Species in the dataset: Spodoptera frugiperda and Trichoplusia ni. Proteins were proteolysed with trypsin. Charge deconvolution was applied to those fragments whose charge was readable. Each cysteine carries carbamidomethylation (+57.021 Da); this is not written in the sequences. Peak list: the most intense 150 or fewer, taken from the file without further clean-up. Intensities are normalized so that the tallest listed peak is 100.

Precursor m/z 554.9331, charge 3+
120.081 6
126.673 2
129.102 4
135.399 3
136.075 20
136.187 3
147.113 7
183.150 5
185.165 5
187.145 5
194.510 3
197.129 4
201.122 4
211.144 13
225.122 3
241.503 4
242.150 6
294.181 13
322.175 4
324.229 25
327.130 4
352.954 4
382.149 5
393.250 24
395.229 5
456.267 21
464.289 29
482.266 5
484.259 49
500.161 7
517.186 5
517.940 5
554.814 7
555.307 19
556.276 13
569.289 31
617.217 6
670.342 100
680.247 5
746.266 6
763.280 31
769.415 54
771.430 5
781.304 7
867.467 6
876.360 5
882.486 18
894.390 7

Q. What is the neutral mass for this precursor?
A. Evaluating 3 × (m/z − 1.00728) gives 1661.777 Da.

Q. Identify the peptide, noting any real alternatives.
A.
1. QDGDTYTLVTSSTFK (0.99)

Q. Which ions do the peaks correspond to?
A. 670.34 y6; 769.42 y7; 569.29 y5; 763.28 b7-H2O; 136.08 imm(Y); 882.49 y8; 294.18 y2; 147.11 y1; 894.39 b8; 500.16 b5-NH3; 781.30 b7; 120.08 imm(F); 482.27 y4; 395.23 y3; 680.25 b6; 876.36 b8-H2O; 517.19 b5; 129.10 y1-H2O; 201.12 VT internal

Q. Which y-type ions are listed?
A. y1, y2, y3, y4, y5, y6, y7 and y8.

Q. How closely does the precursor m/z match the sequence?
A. A theoretical m/z of 554.9334 puts the error at -0.6 ppm.